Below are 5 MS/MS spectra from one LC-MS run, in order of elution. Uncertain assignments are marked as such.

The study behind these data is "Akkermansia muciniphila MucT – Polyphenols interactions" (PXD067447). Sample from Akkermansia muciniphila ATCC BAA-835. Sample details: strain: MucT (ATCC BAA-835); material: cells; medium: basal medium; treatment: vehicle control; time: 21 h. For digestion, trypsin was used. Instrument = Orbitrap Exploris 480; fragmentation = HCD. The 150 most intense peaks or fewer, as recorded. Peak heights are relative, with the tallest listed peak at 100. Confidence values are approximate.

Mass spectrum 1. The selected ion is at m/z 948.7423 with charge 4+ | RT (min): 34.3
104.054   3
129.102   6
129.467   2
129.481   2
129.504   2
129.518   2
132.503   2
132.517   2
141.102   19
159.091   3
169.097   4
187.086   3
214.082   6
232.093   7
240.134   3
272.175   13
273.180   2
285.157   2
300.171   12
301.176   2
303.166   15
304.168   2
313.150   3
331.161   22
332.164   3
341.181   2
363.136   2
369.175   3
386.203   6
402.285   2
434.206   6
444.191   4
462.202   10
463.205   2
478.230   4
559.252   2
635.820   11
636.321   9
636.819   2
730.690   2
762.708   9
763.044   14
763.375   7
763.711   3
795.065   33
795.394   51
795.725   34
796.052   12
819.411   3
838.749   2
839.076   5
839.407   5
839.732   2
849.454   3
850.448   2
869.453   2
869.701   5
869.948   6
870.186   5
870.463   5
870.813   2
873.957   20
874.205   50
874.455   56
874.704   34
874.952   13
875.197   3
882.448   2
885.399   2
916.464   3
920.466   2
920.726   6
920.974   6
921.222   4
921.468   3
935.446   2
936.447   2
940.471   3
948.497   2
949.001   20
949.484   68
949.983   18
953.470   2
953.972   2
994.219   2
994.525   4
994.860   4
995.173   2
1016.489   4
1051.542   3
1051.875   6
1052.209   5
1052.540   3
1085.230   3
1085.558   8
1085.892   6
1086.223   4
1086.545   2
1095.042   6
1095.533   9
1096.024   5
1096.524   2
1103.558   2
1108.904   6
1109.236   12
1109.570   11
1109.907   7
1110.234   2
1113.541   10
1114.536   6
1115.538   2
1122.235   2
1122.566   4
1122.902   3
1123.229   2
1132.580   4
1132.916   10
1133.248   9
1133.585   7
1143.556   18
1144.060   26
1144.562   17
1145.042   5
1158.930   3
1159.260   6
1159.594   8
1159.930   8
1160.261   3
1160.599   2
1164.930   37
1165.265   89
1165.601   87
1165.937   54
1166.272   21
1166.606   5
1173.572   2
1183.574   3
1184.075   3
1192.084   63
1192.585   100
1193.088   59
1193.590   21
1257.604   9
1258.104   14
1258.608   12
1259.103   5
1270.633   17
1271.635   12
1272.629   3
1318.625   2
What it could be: not identified
Seems to contain ions of: SSGVMPPPADLYCAGKPPVNWYGNAPR, charge 3, m/z 948.79; its peaks: b3 232.093; b4 331.161; b5 462.202; b6 559.252; y10 1173.572; y11 1270.633

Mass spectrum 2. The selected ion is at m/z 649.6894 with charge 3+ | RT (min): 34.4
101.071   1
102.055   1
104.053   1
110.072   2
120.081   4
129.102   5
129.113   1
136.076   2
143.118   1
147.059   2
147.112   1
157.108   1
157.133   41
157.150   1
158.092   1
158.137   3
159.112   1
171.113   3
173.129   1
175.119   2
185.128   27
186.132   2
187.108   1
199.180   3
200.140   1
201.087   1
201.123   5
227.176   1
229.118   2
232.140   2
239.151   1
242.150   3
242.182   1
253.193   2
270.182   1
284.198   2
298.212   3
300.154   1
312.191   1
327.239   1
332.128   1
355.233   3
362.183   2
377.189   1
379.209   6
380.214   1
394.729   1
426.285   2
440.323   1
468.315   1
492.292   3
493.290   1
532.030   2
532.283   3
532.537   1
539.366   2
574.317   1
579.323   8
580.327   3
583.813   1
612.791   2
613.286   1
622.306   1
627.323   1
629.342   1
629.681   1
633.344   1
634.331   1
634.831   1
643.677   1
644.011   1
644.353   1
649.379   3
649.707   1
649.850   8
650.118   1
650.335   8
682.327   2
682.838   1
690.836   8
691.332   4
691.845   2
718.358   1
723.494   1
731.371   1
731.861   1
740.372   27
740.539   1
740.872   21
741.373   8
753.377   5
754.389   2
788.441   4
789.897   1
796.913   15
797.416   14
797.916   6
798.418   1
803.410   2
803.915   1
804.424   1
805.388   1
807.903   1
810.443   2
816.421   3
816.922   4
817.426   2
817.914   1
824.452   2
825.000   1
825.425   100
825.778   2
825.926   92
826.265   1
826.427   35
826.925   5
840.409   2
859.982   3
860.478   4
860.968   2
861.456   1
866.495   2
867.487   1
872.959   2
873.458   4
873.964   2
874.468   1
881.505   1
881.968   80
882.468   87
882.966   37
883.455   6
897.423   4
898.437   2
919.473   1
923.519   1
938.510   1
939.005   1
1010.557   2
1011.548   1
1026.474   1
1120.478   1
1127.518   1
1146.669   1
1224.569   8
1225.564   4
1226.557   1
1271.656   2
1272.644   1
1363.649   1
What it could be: no peptide assigned

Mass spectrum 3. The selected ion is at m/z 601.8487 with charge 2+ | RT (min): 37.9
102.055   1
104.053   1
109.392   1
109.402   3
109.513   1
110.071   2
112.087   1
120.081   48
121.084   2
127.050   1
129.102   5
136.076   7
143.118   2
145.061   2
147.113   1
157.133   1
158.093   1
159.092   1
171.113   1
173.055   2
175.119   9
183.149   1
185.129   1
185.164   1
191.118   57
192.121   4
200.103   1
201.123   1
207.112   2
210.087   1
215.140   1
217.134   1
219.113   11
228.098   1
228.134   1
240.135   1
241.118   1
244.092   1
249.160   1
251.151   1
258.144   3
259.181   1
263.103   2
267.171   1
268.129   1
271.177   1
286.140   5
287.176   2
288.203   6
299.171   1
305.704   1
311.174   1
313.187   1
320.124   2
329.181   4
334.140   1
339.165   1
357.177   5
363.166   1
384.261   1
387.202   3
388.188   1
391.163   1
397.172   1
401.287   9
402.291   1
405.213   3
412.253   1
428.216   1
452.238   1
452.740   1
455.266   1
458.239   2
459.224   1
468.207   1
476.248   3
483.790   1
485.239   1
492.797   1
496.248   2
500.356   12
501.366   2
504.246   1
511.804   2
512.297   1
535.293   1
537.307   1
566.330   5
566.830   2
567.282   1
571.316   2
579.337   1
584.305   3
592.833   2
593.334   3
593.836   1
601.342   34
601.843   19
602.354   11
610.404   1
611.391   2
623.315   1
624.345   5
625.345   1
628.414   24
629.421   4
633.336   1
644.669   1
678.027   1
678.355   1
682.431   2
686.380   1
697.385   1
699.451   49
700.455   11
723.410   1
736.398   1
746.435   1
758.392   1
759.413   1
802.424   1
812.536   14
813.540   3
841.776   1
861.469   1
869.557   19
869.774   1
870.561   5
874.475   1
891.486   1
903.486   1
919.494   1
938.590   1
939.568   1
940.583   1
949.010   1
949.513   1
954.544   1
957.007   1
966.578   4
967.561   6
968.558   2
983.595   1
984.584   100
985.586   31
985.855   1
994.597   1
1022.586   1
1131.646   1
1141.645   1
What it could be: no reliable match

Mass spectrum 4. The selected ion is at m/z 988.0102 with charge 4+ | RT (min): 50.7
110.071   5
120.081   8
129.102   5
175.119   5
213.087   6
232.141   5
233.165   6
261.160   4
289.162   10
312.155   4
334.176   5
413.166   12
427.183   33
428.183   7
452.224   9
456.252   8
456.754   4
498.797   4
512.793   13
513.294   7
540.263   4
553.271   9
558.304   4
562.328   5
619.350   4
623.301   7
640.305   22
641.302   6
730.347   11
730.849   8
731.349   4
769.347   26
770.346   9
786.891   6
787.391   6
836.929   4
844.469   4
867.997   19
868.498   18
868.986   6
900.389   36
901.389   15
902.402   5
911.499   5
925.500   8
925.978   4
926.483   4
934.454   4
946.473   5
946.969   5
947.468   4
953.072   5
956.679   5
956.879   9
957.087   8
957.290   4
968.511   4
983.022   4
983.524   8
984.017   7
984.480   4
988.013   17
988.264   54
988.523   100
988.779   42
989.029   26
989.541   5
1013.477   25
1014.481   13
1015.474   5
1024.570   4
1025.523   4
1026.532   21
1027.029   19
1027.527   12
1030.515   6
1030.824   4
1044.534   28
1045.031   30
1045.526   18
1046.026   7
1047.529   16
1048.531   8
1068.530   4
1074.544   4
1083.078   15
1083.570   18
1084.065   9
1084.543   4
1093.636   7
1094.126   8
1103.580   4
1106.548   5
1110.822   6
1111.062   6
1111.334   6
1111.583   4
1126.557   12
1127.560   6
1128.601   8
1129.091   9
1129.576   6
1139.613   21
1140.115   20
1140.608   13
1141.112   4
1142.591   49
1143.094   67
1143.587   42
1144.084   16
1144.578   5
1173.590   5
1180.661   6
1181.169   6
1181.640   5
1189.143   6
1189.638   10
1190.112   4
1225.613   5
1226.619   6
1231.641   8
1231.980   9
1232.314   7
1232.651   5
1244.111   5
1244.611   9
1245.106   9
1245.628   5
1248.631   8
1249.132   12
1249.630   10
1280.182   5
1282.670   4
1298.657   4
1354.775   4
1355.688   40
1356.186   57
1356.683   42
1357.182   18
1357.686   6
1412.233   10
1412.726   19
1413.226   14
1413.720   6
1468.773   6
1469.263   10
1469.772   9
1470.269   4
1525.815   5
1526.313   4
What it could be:
#1 FLFSGDVGRGDNELLRDPVPVPDVDILLMESTYGGR | 90%
Marked peaks: Imm-F 120.081; y1 175.119; y2 232.141; a2 233.165; b2 261.160; y3 289.162; int DPV 312.155; int PDVD 427.183; int PDVD 13C 428.183; y4 452.224; int PDVDI 540.263; y5 553.271; int PVPDVD 623.301; y6 640.305; y6 13C 641.302; y7 769.347; y7 13C 770.346; y8 900.389; y8 13C 901.389; b17²⁺ 946.473; b17²⁺ 13C 946.969; b17²⁺ 13C2 947.468; y9 1013.477; y9 13C 1014.481; b19²⁺ 1044.534; b19²⁺ 13C 1045.031; b19²⁺ 13C2 1045.526; b19²⁺ 13C3 1046.026; b20-NH3²⁺ 1084.543; y10 1126.557; y10 13C 1127.560; b21²⁺ 1142.591; b21²⁺ 13C 1143.094; b21²⁺ 13C2 1143.587; b21²⁺ 13C3 1144.084; b23²⁺ 1248.631; b23²⁺ 13C 1249.132; b23²⁺ 13C2 1249.630; b25²⁺ 1355.688; b25²⁺ 13C 1356.186; b25²⁺ 13C2 1356.683; b25²⁺ 13C3 1357.182; b26²⁺ 1412.233; b26²⁺ 13C 1412.726; b26²⁺ 13C2 1413.226; b26²⁺ 13C3 1413.720; b27²⁺ 1468.773; b27²⁺ 13C 1469.263; b27²⁺ 13C2 1469.772; b27²⁺ 13C3 1470.269

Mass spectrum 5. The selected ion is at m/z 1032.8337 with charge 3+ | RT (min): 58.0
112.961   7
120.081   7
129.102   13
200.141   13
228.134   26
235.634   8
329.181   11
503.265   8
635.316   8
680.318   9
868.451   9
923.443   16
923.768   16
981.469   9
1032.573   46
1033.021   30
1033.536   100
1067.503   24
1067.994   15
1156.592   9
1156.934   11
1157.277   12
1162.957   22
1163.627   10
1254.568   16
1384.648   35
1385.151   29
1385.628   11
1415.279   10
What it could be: unknown